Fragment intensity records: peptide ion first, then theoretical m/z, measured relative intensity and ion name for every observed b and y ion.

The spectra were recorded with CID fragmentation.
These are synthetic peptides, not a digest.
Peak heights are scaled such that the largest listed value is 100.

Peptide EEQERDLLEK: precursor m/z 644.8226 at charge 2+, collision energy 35
259.092 [10] <b2>
276.155 [25] <y2>
387.151 [5] <b3>
389.239 [15] <y3>
502.324 [70] <y4>
507.249 [25] <b8^2+>
516.194 [55] <b4>
571.770 [15] <b9^2+>
580.301 [50] <y9^2+>
617.350 [25] <y5>
672.295 [5] <b5>
773.452 [25] <y6>
787.322 [95] <b6>
900.406 [40] <b7>
902.494 [10] <y7>
1013.490 [100] <b8>
1030.553 [5] <y8>
1142.532 [95] <b9>

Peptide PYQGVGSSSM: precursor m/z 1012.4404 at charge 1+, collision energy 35
324.122 [3] <y3>
389.182 [74] <b3>
411.154 [5] <y4>
446.203 [38] <b4>
468.176 [10] <y5>
545.272 [100] <b5>
567.244 [28] <y6>
602.293 [19] <b6>
624.266 [75] <y7>
689.325 [41] <b7>
752.324 [81] <y8>
776.357 [38] <b8>
863.389 [36] <b9>
915.388 [13] <y9>

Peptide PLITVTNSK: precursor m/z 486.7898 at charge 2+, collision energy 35
211.144 [51] <b2>
324.228 [17] <b3>
325.179 [3] <y6^2+>
348.188 [8] <y3>
381.721 [1] <y7^2+>
425.276 [7] <b4>
449.235 [15] <y4>
524.344 [3] <b5>
548.304 [17] <y5>
625.392 [2] <b6>
649.352 [69] <y6>
762.436 [100] <y7>
826.467 [2] <b8>
875.520 [9] <y8>

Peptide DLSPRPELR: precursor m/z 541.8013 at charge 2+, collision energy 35
175.119 [4] <y1>
229.118 [2] <b2>
288.203 [43] <y2>
384.230 [4] <y6^2+>
427.746 [4] <y7^2+>
484.288 [100] <y8^2+>
514.298 [5] <y4>
569.304 [2] <b5>
666.357 [1] <b6>
767.452 [2] <y6>
795.400 [50] <b7>
908.484 [5] <b8>

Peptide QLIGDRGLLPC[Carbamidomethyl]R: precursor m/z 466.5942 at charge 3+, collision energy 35
216.605 [17] <y3^2+>
273.147 [8] <y4^2+>
432.202 [100] <y3>
436.250 [17] <y7^2+>
522.274 [92] <y9^2+>
545.286 [25] <y4>
578.816 [75] <y10^2+>

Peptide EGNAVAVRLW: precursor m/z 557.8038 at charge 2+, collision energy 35
187.071 [1] <b2>
205.097 [21] <y1>
301.114 [5] <b3>
318.181 [14] <y2>
372.151 [13] <b4>
399.217 [4] <b8^2+>
407.750 [3] <y7^2+>
455.759 [19] <b9^2+>
464.772 [5] <y8^2+>
471.220 [25] <b5>
474.282 [54] <y3>
542.257 [11] <b6>
573.351 [28] <y4>
641.325 [10] <b7>
644.388 [100] <y5>
743.456 [35] <y6>
797.426 [13] <b8>
814.493 [6] <y7>
910.510 [30] <b9>
928.536 [2] <y8>

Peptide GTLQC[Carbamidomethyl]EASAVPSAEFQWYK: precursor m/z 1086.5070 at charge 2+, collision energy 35
496.255 [2] <y3>
624.314 [1] <y4>
742.364 [2] <y13^2+>
760.329 [3] <b7>
771.382 [3] <y5>
847.361 [2] <b8>
886.901 [1] <y15^2+>
900.425 [12] <y6>
918.399 [7] <b9>
971.462 [2] <y7>
1017.467 [34] <b10>
1058.494 [2] <y8>
1155.547 [100] <y9>
1254.615 [21] <y10>
1272.589 [1] <b13>
1325.652 [6] <y11>
1401.631 [2] <b14>
1412.684 [6] <y12>
1483.722 [3] <y13>
1612.764 [2] <y14>
1676.758 [2] <b16>
1772.795 [1] <y15>

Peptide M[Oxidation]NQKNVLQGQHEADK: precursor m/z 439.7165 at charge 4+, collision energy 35
147.113 [1] <y1>
259.623 [1] <b4^2+>
262.086 [2] <b2>
300.143 [2] <y5^2+>
304.811 [2] <y8^3+>
333.177 [2] <y3>
342.505 [9] <y9^3+>
366.179 [21] <b6^2+>
375.528 [3] <y10^3+>
390.144 [2] <b3>
392.683 [17] <y7^2+>
422.721 [9] <b7^2+>
456.712 [41] <y8^2+>
462.219 [3] <y4>
486.750 [2] <b8^2+>
498.927 [5] <y13^3+>
513.254 [100] <y9^2+>
518.239 [8] <b4>
537.251 [14] <b14^3+>
562.788 [8] <y10^2+>
599.278 [2] <y5>
619.810 [7] <y11^2+>
632.282 [10] <b5>
731.350 [12] <b6>
747.887 [1] <y13^2+>
784.358 [3] <y7>

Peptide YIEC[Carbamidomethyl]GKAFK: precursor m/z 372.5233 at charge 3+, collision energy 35
147.113 [5] <y1>
275.671 [2] <y5^2+>
277.155 [20] <b2>
294.181 [3] <y2>
355.686 [18] <y6^2+>
365.218 [73] <y3>
406.197 [2] <b3>
411.694 [54] <b7^2+>
420.208 [100] <y7^2+>
476.750 [54] <y8^2+>
485.229 [5] <b8^2+>
493.313 [5] <y4>
550.335 [3] <y5>
710.365 [3] <y6>

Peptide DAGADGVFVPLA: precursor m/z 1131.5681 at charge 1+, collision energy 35
546.329 [2] <y5>
586.247 [3] <b7>
733.315 [8] <b8>
832.384 [100] <b9>
1042.520 [8] <b11>

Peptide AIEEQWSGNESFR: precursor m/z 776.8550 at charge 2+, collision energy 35
314.171 [5] <b3>
322.187 [11] <y2>
398.683 [3] <y7^2+>
409.219 [28] <y3>
443.214 [9] <b4>
491.723 [1] <y8^2+>
538.262 [22] <y4>
555.752 [11] <y9^2+>
571.272 [23] <b5>
620.273 [4] <y10^2+>
652.305 [16] <y5>
684.794 [27] <y11^2+>
709.326 [59] <y6>
741.336 [22] <y12^2+>
757.352 [55] <b6>
796.358 [100] <y7>
844.384 [24] <b7>
901.405 [11] <b8>
982.438 [84] <y8>
1015.448 [8] <b9>
1110.496 [28] <y9>
1144.491 [23] <b10>
1231.523 [7] <b11>
1239.539 [18] <y10>
1368.582 [5] <y11>
1378.591 [7] <b12>